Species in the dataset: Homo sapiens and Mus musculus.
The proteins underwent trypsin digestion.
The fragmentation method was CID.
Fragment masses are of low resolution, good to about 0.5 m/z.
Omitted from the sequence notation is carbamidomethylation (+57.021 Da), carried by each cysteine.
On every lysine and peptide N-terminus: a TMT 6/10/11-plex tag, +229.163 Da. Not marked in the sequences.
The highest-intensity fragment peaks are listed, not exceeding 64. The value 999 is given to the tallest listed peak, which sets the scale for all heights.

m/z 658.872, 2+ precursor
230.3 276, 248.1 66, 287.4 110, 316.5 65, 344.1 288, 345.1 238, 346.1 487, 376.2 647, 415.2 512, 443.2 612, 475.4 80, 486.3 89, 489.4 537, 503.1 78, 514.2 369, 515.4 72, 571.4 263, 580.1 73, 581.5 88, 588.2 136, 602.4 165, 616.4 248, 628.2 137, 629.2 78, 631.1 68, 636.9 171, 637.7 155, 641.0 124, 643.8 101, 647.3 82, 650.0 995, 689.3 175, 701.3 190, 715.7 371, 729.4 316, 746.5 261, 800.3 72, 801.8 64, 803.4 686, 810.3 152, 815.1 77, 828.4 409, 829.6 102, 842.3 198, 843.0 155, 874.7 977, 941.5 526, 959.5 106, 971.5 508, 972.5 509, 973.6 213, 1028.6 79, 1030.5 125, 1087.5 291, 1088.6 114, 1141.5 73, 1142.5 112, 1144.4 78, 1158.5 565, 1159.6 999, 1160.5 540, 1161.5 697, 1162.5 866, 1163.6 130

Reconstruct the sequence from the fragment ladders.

Neutral precursor mass: 1315.729 Da, from m/z 658.872 at charge 2+.

y ladder (C-terminus first), start = water + proton (19.018):
y(n) 346.1: +327.1 = a gap that this step does not resolve
y(n) 588.2: +242.1 = a gap consistent with E + L/I, or N + Q
y(n) 701.3: +113.1 = L/I
y(n) 972.5: +271.2 = a gap consistent with D + R
The gap from the last y ion to the whole peptide (MH+) is 344.2, which corresponds to D with the terminal +229.16

b series from the N-terminal end, starting value H+ (1.007):
b(n) 503.1: +502.1 = a gap consistent with C(+57.02) + L/I, or S + W, after taking off the terminal +229.16
b(n) 616.4: +113.3 = L/I
b(n) 729.4: +113.0 = L/I
b(n) 842.3: +112.9 = L/I
b(n) 971.5: +129.2 = E
b(n) 1028.6: +57.1 = G
b(n) 1142.5: +113.9 = a gap consistent with N, or G + G
Delta mass, final b ion to full peptide (MH+ minus water): 156.2 = R

From b 503.1, y 972.5 and the neutral mass: 157.9 = a gap consistent with A + S, or G + T

Putting the steps together: D[gap 157.9]LLLEG[gap 113.9]R. This is not a full sequence. L is written for L/I.

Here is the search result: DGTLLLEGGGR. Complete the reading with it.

- GT: calculated 158.069, observed 157.9
- GG: calculated 114.043, observed 113.9
Whole peptide: calculated 1315.730 Da, measured 1315.729.

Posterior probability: 99%
Fragment ions: 346.1 (y4), 503.1 (b3), 588.2 (y6), 616.4 (b4), 650.0 (parent-H2O 2+), 701.3 (y7), 729.4 (b5), 842.3 (b6), 971.5 (b7), 972.5 (y10), 973.6 (y10 M+1), 1028.6 (b8), 1142.5 (b10)